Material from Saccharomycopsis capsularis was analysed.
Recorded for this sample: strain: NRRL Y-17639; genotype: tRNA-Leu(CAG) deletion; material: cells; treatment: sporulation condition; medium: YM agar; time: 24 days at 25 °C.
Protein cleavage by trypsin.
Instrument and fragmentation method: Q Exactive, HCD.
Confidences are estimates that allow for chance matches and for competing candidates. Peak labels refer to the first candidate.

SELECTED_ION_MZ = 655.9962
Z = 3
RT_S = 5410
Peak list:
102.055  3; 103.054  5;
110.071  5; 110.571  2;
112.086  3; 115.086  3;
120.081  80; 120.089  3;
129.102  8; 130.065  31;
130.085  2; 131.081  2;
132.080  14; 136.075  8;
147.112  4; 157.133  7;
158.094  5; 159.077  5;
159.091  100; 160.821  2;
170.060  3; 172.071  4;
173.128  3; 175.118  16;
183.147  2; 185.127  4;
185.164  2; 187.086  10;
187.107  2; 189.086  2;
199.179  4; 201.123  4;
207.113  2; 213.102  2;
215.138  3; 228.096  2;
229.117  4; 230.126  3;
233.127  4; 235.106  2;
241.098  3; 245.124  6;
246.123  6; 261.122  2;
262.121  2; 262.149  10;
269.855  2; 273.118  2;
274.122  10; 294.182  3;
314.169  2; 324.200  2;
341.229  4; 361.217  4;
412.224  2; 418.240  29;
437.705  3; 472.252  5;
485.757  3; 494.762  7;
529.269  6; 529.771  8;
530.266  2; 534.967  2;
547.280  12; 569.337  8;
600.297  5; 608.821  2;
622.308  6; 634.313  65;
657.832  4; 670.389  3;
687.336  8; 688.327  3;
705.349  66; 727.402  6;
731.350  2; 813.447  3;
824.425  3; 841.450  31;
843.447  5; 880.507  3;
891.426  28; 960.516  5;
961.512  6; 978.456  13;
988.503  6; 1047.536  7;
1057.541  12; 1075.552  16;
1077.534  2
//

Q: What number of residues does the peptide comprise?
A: Residues: 18.

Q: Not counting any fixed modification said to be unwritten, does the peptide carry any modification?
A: No, there is none to report.

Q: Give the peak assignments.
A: 159.091 [immonium W]; 120.081 [immonium F]; 705.349 [y7]; 634.313 [y6]; 841.450 [b8]; 418.240 [y4]; 891.426 [y8]; 1075.552 [b10]; 175.118 [y1]; 978.456 [y9]; 547.280 [y5]; 1057.541 [b10-H2O]; 262.149 [y2]; 529.771 [b10-NH3^2+]; 569.337 [b5]; 687.336 [y7-H2O]; 494.762 [b9^2+]; 157.133 [a2]; 988.503 [b9]; 245.124 [y2-NH3]; 622.308 [b11-H2O^2+]; 727.402 [b7]; 529.269 [y5-H2O]; 961.512 [a9 M+1]; 960.516 [a9]; 158.094 [y1-NH3]; 159.077 [internal TG]; 185.127 [b2]; 201.123 [internal VE-CO]; 229.117 [internal VE]; 657.832 [b12-H2O^2+]; 172.071 [internal GN]; 361.217 [y3]; 341.229 [b3]; 824.425 [b8-NH3]; 670.389 [b6]; 485.757 [b9-H2O^2+]; 688.327 [y7-NH3]; 112.086 [immonium R-NH3]; 102.055 [immonium E]; 437.705 [y8-NH3^2+]; 273.118 [internal TGN]; 412.224 [b8-H2O^2+]; 131.081 [internal TG-CO]; 235.106 [internal FS]; 187.107 [internal VS]; 207.113 [internal FS-CO]; 324.200 [b3-NH3]

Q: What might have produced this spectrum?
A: {"ALRVETGNFSWASEGVSR": "confident"}

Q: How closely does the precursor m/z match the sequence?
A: Computed m/z 655.9974, giving -1.9 ppm error.

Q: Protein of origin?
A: 40S ribosomal protein S8 (DASC09_035480, A0AAV5QPY6, Saccharomycopsis crataegensis), residues 57 to 74.

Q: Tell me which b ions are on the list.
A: b2, b3, b5, b6, b7, b8, b9 and b10.

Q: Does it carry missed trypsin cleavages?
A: 1, namely after R3.